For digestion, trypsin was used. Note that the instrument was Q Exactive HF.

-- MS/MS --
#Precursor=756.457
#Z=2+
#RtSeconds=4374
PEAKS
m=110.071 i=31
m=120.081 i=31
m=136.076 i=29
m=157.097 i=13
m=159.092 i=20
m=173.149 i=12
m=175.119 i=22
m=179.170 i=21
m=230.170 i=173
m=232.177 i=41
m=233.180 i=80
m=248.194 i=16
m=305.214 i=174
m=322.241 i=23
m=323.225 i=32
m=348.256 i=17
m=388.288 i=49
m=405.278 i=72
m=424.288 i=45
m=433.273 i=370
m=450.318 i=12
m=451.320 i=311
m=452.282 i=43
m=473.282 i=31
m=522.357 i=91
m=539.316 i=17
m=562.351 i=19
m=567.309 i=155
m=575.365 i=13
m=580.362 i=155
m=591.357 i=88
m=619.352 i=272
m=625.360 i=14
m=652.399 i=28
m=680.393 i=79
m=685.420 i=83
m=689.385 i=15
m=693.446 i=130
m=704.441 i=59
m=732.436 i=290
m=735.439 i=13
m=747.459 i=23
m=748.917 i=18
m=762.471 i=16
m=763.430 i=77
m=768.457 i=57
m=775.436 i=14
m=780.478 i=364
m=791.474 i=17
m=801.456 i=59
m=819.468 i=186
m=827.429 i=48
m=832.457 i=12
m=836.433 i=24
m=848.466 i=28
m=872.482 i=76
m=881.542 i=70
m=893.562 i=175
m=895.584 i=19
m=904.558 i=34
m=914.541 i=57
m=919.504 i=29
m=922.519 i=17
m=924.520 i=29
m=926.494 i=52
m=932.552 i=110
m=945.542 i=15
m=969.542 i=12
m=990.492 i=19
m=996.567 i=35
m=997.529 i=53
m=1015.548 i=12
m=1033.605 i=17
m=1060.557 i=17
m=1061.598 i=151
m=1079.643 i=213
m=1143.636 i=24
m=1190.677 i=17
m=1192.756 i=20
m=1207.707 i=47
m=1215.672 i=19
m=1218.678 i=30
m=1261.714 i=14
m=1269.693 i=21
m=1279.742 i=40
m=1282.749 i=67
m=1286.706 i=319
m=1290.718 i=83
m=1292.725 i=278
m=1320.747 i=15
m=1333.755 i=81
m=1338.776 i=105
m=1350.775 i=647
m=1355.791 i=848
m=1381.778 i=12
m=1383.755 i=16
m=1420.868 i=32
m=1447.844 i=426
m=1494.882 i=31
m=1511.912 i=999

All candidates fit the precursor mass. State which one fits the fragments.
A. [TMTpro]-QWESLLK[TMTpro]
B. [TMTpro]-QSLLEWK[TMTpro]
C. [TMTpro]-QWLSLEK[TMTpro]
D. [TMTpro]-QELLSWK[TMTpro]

C, peptide [TMTpro]-QWLSLEK[TMTpro].

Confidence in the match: 99%
What each peak is: y_1 = 451.32, y_2 = 580.36, y_3 = 693.45, y_4 = 780.48, y_5 = 893.56, y_6 = 1079.64, b_1 = 433.27, b_2 = 619.35, b_3 = 732.44, b_4 = 819.47, b_5 = 932.55, b_6 = 1061.60, y_2-H2O = 562.35, y_4-H2O = 762.47, b_4-H2O = 801.46, b_5-H2O = 914.54, a_1 = 405.28, a_2 = 591.36, a_3 = 704.44, a_4 = 791.47, a_5 = 904.56, a_6 = 1033.61, parent-H2O 2+ = 747.46, parent = 1511.91, imm. W = 159.09, cleaved tag = 305.21